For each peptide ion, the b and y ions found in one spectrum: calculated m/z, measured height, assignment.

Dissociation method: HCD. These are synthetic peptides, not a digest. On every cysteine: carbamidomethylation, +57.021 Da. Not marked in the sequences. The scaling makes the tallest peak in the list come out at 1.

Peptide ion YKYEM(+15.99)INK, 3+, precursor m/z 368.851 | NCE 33
147.113; 0.72 [y1]
261.156; 1.00 [y2]
292.166; 0.35 [b2]
374.240; 0.47 [y3]
455.229; 0.16 [b3]
471.242; 0.11 [y7 2+]
521.275; 0.16 [y4]
584.271; 0.09 [b4]
650.318; 0.15 [y5]
813.381; 0.16 [y6]

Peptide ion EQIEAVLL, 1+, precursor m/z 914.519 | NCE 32
245.186; 0.12 [y2]
258.108; 1.00 [b2]
371.193; 0.54 [b3]
500.235; 0.32 [b4]
571.272; 0.75 [b5]
670.341; 0.37 [b6]

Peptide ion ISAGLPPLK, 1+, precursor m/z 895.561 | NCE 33
147.113; 0.02 [y1]
260.197; 0.02 [y2]
329.182; 0.09 [b4]
357.250; 0.15 [y3]
442.266; 0.02 [b5]
454.302; 1.00 [y4]
539.319; 0.01 [b6]
567.386; 0.01 [y5]
624.408; 0.02 [y6]
695.445; 0.02 [y7]
782.477; 0.01 [y8]

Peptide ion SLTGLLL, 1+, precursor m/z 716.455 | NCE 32
201.123; 0.46 [b2]
245.186; 0.52 [y2]
302.171; 0.20 [b3]
359.193; 0.82 [b4]
472.277; 1.00 [b5]
585.361; 0.14 [b6]

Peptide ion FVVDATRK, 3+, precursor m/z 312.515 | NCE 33
147.113; 0.34 [y1]
238.153; 0.07 [y4 2+]
247.144; 0.04 [b2]
295.666; 0.07 [y5 2+]
303.214; 0.05 [y2]
345.201; 0.03 [y6 2+]
404.262; 0.13 [y3]
475.299; 0.51 [y4]
590.326; 1.00 [y5]
689.394; 0.18 [y6]

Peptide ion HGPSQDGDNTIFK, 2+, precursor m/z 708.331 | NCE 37
147.113; 0.56 [y1]
195.088; 1.00 [b2]
294.181; 0.97 [y2]
311.633; 0.01 [b6 2+]
340.143; 0.01 [b7 2+]
379.172; 0.09 [b4]
407.265; 0.11 [y3]
454.678; 0.01 [b9 2+]
505.202; 0.31 [b10 2+]
507.231; 0.14 [b5]
508.313; 0.07 [y4]
611.291; 0.02 [y11 2+]
622.258; 0.25 [b6]
622.356; 0.14 [y5]
639.802; 0.02 [y12 2+]
679.279; 0.07 [b7]
737.383; 0.02 [y6]
908.349; 0.32 [b9]
1009.397; 0.46 [b10]
1037.490; 0.04 [y9]
1122.481; 0.16 [b11]
1124.522; 0.11 [y10]
1221.575; 0.16 [y11]
1269.549; 0.03 [b12]
1278.596; 0.16 [y12]

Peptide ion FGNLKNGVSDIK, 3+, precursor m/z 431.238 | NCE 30
147.113; 0.49 [y1]
205.097; 0.19 [b2]
231.632; 0.05 [y4 2+]
260.197; 0.91 [y2]
280.663; 0.02 [b5 2+]
281.166; 0.03 [y5 2+]
309.676; 0.02 [y6 2+]
319.140; 0.04 [b3]
337.685; 0.02 [b6 2+]
375.224; 0.13 [y3]
430.745; 0.03 [y8 2+]
459.246; 0.03 [b9 2+]
462.256; 1.00 [y4]
487.287; 0.03 [y9 2+]
544.309; 0.02 [y10 2+]
560.319; 0.09 [b5]
561.324; 0.19 [y5]
618.346; 0.33 [y6]
674.362; 0.05 [b6]
731.383; 0.11 [b7]
732.389; 0.20 [y7]

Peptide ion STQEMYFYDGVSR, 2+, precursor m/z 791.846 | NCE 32
175.119; 0.11 [y1]
189.087; 0.11 [b2]
262.151; 0.14 [y2]
317.146; 0.10 [b3]
361.219; 0.02 [y3]
418.241; 0.84 [y4]
446.188; 0.34 [b4]
533.268; 0.24 [y5]
577.229; 0.06 [b5]
696.331; 0.52 [y6]
740.292; 0.03 [b6]
843.400; 0.85 [y7]
1006.463; 1.00 [y8]
1137.503; 0.57 [y9]
1266.546; 0.44 [y10]
1394.604; 0.07 [y11]